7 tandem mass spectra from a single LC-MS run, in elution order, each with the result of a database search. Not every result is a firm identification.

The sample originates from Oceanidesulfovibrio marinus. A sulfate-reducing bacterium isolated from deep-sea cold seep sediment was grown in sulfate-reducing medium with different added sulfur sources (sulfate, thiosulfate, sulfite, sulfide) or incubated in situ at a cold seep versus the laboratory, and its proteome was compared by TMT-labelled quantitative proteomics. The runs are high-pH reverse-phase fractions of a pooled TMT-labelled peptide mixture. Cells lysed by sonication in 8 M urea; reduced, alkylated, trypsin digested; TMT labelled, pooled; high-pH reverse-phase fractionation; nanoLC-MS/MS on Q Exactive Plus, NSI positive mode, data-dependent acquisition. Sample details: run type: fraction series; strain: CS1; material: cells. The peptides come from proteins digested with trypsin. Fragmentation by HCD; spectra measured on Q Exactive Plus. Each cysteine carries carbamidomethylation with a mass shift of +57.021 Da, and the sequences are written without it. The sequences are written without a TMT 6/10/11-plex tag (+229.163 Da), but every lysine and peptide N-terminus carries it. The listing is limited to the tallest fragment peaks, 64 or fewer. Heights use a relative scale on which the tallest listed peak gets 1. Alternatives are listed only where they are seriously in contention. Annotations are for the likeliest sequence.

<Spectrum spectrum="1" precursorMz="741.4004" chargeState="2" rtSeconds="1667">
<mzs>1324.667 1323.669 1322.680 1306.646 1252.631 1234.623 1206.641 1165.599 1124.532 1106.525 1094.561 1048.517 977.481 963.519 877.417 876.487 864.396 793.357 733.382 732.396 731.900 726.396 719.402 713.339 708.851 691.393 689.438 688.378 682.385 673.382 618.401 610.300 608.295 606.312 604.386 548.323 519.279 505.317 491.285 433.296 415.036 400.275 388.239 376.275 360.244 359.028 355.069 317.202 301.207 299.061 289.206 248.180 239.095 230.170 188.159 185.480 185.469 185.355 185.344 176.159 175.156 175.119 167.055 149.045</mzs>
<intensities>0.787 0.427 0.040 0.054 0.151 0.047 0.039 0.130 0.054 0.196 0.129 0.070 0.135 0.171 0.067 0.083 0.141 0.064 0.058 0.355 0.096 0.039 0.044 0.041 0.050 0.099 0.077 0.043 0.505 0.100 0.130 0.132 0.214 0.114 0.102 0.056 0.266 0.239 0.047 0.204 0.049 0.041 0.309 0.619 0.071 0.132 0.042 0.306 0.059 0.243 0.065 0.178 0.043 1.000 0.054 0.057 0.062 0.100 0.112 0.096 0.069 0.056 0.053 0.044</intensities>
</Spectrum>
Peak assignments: 230.170 (tag ion), 301.207 (b1), 360.244 (a2), 376.275 (y1), 388.239 (b2), 604.386 (y3), 731.900 (parent-H2O²⁺), 732.396 (parent-NH3²⁺), 877.417 (b6)
Leading candidate: ASSTWDEVK picked at isotope +1 (confidence 0.35)

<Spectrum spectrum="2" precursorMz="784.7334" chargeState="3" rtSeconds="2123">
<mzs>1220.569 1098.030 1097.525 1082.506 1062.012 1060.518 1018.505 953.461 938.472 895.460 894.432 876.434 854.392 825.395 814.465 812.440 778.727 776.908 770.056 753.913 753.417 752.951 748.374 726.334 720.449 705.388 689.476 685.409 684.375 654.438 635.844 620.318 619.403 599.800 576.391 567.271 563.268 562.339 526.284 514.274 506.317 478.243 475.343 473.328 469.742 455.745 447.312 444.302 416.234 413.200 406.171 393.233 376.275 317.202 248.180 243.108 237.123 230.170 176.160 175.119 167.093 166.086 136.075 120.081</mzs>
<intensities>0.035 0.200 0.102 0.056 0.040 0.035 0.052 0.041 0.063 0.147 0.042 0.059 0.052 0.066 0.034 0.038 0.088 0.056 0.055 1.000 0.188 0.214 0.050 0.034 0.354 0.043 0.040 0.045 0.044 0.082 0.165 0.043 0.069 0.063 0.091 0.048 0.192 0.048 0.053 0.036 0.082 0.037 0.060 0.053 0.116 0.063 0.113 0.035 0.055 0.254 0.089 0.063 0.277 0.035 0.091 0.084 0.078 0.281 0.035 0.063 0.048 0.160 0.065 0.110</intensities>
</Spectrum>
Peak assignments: 136.075 (Imm-Y), 230.170 (tag ion), 317.202 (b1), 376.275 (y1), 475.343 (y2), 563.268 (b3), 576.391 (y3), 635.844 (y10²⁺), 689.476 (y4), 726.334 (b4), 778.727 (parent-H2O³⁺), 854.392 (b5), 895.460 (y14²⁺), 953.461 (b6), 1082.506 (b7)
Leading candidate: SMDYQVEAGSENTLTVK with a sodium ion in place of a proton (+21.982 Da) (unlocalised) (confidence 0.90)

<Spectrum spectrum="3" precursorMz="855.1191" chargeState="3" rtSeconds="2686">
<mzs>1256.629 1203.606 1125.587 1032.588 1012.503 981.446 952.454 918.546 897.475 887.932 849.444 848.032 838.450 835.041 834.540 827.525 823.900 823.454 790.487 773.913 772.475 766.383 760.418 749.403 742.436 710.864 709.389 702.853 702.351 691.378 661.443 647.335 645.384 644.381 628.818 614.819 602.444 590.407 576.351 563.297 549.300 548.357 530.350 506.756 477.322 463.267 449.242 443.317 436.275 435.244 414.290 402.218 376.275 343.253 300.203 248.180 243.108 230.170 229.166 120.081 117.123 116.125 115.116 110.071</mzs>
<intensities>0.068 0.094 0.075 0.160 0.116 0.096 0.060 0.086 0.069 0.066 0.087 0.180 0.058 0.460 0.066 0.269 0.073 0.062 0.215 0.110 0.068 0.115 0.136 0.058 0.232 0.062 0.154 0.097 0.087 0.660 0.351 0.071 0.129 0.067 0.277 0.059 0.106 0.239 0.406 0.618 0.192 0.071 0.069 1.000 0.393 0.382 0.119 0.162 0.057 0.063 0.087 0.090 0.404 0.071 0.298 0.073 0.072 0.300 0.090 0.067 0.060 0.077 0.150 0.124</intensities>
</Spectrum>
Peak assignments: 110.071 (Imm-H), 120.081 (Imm-F), 230.170 (tag ion), 243.108 (QN internal), 376.275 (y1), 449.242 (b5²⁺), 477.322 (y2), 506.756 (b6²⁺), 563.297 (b7²⁺), 590.407 (y3), 628.818 (b8²⁺), 647.335 (b3), 661.443 (y4), 702.351 (b9²⁺), 702.853 (b9²⁺ iso1), 760.418 (b4), 766.383 (b10²⁺), 772.475 (y5-H2O), 790.487 (y5), 849.444 (parent-NH3³⁺), 897.475 (b5), 918.546 (y6), 1012.503 (b6), 1032.588 (y7), 1125.587 (b7), 1256.629 (b8)
Leading candidate: AW[Dioxidation]QLHDIMFQNQEALTK (confidence 0.85)
Mods: dioxidation on W2
Mass error: +1.9 ppm
Matched intensity: 50%
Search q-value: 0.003

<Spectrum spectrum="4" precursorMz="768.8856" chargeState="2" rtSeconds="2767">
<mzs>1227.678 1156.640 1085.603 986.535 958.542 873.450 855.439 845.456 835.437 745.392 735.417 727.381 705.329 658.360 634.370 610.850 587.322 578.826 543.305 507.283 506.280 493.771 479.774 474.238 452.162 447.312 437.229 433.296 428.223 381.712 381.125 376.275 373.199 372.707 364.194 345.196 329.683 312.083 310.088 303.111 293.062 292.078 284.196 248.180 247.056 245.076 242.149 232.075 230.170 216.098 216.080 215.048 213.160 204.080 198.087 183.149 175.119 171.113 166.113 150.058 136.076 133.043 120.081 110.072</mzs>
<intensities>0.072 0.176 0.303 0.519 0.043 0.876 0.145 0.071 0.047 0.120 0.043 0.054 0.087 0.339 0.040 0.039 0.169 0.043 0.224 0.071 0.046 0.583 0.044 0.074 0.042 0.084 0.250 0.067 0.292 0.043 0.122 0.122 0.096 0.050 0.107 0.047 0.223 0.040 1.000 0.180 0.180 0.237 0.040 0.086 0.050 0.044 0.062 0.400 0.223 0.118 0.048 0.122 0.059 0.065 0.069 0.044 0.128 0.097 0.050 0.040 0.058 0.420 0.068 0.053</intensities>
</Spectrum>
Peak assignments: 133.043 (Imm-C(cam)), 150.058 (y1), 171.113 (VA internal), 198.087 (SQ-H2O internal), 204.080 (AC-CO internal), 213.160 (IV internal), 216.098 (SQ internal), 230.170 (tag ion), 232.075 (AC internal), 242.149 (QI internal), 284.196 (IVA internal), 292.078 (y2-H2O), 303.111 (AAC internal), 310.088 (y2), 345.196 (b1), 381.125 (y3), 452.162 (y4), 474.238 (b2), 587.322 (b3), 658.360 (b4), 727.381 (b5-H2O), 745.392 (b5), 845.456 (a6), 855.439 (b6-H2O), 873.450 (b6), 958.542 (a7), 986.535 (b7), 1085.603 (b8), 1156.640 (b9), 1227.678 (b10)
Leading candidate: DELASQIVAACM (confidence 0.99)
Mods: only the fixed ones
Mass error: +2.6 ppm
Matched intensity: 63%
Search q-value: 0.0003

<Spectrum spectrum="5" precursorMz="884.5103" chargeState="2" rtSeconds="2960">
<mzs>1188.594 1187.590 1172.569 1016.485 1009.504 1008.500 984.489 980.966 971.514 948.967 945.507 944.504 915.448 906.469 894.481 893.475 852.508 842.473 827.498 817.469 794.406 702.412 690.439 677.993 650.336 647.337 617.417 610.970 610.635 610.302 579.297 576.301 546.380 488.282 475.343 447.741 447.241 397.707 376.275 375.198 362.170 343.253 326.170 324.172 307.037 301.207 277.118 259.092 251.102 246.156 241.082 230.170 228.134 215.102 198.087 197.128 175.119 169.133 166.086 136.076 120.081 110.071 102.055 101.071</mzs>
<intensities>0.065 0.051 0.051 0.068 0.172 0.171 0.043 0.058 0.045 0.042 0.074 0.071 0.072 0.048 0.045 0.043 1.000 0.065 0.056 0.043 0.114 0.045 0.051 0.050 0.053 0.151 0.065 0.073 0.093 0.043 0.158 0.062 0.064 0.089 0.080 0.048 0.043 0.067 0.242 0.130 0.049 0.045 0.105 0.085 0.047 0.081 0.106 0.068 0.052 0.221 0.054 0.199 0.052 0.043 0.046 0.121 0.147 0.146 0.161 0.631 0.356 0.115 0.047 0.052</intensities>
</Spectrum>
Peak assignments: 136.076 (Imm-Y), 230.170 (tag ion), 301.207 (b1), 376.275 (y1), 475.343 (y2), 546.380 (y3), 579.297 (b3), 617.417 (y4), 650.336 (b4), 852.508 (parent-CH4SO²⁺)
Leading candidate: AYDAAGM[Oxidation]LLAAVK (confidence 0.85)
Mods: oxidation on M7
Mass error: +3.1 ppm
Matched intensity: 37%
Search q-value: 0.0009

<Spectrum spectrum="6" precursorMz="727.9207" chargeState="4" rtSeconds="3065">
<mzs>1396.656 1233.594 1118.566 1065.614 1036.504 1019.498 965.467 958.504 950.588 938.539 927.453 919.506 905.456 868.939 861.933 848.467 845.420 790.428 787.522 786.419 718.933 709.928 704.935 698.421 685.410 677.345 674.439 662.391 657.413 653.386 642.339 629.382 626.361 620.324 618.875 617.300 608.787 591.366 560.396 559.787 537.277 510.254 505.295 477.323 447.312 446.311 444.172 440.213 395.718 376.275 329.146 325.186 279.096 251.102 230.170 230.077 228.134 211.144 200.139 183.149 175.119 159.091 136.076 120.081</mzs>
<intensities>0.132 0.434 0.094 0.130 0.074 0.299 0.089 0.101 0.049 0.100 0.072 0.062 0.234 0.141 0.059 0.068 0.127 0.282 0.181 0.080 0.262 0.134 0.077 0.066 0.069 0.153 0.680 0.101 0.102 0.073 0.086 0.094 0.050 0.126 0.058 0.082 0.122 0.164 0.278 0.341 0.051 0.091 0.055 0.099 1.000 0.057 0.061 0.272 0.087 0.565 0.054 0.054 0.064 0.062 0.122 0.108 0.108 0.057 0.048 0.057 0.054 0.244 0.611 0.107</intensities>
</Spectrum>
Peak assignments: 120.081 (Imm-F), 230.170 (tag ion), 376.275 (y1), 477.323 (y2), 591.366 (y3), 618.875 (b6²⁺), 653.386 (b7-H2O²⁺), 662.391 (b7²⁺), 709.928 (b8-H2O²⁺), 718.933 (b8²⁺), 848.467 (y5), 919.506 (y6), 938.539 (b12²⁺)
Leading candidate: KLFEIM[Oxidation]SIPLNDIAEQNTK picked at isotope +1 (confidence 0.99)
Mods: oxidation on M6
Matched intensity: 19%
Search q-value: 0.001

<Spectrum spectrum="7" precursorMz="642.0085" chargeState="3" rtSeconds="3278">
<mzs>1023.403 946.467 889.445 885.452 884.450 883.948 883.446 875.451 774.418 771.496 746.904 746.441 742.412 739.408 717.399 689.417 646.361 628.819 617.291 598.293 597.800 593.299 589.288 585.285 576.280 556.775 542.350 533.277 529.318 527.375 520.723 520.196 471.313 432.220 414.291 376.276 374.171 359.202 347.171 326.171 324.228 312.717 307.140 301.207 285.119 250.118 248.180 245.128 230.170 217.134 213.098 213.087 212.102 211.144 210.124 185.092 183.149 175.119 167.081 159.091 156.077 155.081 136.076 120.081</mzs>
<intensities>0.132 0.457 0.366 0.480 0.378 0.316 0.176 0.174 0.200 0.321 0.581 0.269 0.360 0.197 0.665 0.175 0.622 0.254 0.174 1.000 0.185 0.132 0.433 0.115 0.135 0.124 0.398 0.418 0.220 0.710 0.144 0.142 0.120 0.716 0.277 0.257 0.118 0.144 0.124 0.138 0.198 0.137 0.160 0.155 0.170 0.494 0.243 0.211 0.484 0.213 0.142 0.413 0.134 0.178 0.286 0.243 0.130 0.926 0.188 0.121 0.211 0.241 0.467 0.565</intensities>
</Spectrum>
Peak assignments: 120.081 (Imm-F), 136.076 (Imm-Y), 175.119 (y1), 212.102 (PGG internal), 230.170 (tag ion), 285.119 (y4²⁺), 301.207 (b1), 324.228 (LIP internal), 414.291 (b2), 432.220 (y3), 520.723 (y9²⁺), 527.375 (b3), 771.496 (b5)
Leading candidate: ALIPFLPGGYPDQER with a sodium ion in place of a proton (+21.982 Da); the site is not settled (confidence 0.90)